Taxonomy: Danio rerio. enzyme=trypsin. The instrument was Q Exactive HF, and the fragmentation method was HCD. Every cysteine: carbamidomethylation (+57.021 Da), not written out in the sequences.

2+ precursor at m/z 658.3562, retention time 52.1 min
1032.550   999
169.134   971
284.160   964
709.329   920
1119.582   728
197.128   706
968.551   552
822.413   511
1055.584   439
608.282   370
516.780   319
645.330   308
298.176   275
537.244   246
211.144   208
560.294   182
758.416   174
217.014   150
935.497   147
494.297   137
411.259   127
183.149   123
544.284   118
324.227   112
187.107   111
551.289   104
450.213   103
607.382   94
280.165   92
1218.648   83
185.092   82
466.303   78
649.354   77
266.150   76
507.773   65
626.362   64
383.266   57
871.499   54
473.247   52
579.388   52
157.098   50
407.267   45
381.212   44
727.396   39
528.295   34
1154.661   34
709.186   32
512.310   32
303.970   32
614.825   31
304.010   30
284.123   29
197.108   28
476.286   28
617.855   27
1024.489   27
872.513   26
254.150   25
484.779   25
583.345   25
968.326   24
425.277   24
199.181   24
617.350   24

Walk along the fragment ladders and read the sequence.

Precursor: m/z 658.3562; charge: 2+; neutral mass: 1314.698 Da.

Starting from water plus a proton (19.018), the y series reads from the C-terminus:
y 450.213: +431.195 = a stretch of undetermined residues
y 537.244: +87.031 = S
y 608.282: +71.038 = A
y 709.329: +101.047 = T
y 822.413: +113.084 = L/I
y 935.497: +113.084 = L/I
y 1032.550: +97.053 = P
y 1119.582: +87.032 = S
y 1218.648: +99.066 = V
MH+ minus the last y ion: 97.06 = P

b series, reading in from the N-terminus, initial value a proton (1.007):
b2 197.128: +196.121 = a gap, perhaps P + V
b3 284.160: +87.032 = S
b4 381.212: +97.052 = P
b5 494.297: +113.085 = L/I
b6 607.382: +113.085 = L/I

These singly charged ions give only part of the sequence: PVSPLLTAS<gap 431.195>. L = Leu or Ile.

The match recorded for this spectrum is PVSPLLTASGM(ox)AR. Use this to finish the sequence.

Gap 431.195 -> GM(ox)AR (431.195)
Whole peptide: calculated 1314.697 Da, measured 1314.698.

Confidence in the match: very strong
Explained peaks: y10 1032.55 | a2 169.13 | b3 284.16 | y7 709.33 | y11 1119.58 | b2 197.13 | y10-CH4SO 968.55 | y8 822.41 | y11-CH4SO 1055.58 | y6 608.28 | y10++ 516.78 | y7-CH4SO 645.33 | int SPL 298.18 | y5 537.24 | int PL 211.14 | y11++ 560.29 | y8-CH4SO 758.42 | y9 935.50 | b5 494.30 | int SPLL 411.26 | int PL-CO 183.15 | y6-CH4SO 544.28 | int PLL 324.23 | int VS 187.11 | y11-H2O++ 551.29 | y4 450.21 | b6 607.38 | int SPL-H2O 280.17 | y12 1218.65 | int SP 185.09 | a5 466.30 | precursor-H2O++ 649.35 | b3-H2O 266.15 | y10-H2O++ 507.77 | y9-CH4SO 871.50 | y5-CH4SO 473.25 | a6 579.39 | int SP-CO 157.10 | b4 381.21 | y11-CH4SO++ 528.30 | b5-H2O 476.29 | y10-CH4SO++ 484.78 | int PLLTAS 583.35 | int PLLT 425.28